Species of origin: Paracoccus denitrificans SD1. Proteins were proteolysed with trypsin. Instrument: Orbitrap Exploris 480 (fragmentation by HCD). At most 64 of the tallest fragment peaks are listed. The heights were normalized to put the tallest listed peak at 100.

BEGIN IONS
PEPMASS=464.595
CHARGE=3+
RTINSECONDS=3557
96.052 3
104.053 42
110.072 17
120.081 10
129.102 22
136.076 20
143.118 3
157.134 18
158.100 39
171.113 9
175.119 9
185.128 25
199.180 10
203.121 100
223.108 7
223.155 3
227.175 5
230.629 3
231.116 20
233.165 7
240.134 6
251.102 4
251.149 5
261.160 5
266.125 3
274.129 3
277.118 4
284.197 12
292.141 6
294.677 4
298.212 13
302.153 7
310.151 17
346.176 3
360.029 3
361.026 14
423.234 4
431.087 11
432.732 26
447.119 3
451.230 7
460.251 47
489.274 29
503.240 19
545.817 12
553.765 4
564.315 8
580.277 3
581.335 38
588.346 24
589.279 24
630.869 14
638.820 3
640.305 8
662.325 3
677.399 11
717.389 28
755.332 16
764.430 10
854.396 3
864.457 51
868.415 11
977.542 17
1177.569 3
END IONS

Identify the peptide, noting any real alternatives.
MVALIFEKPSTR
How sure: firm, 99%
Alternative assignments: nothing close

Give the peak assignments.
y1 (175.119), y4 (460.251), y4^2+ (230.629), y5 (588.346), y5^2+ (294.677), y6 (717.389), y7 (864.457), y7^2+ (432.732), y8 (977.542), y8^2+ (489.274), y9^2+ (545.817), y10^2+ (581.335), y11^2+ (630.869), b2 (231.116), b3 (302.153), a2 (203.121), int(VA-28) (143.118), int(AL-28) (157.134), int(VA) (171.113), int(AL) (185.128), int(LI-28) (199.180), int(LI) (227.175), int(IF-28) (233.165), int(IF) (261.160), int(FE) (277.118), int(VAL) (284.197), int(ALI) (298.212), imm(M) (104.053), imm(F) (120.081)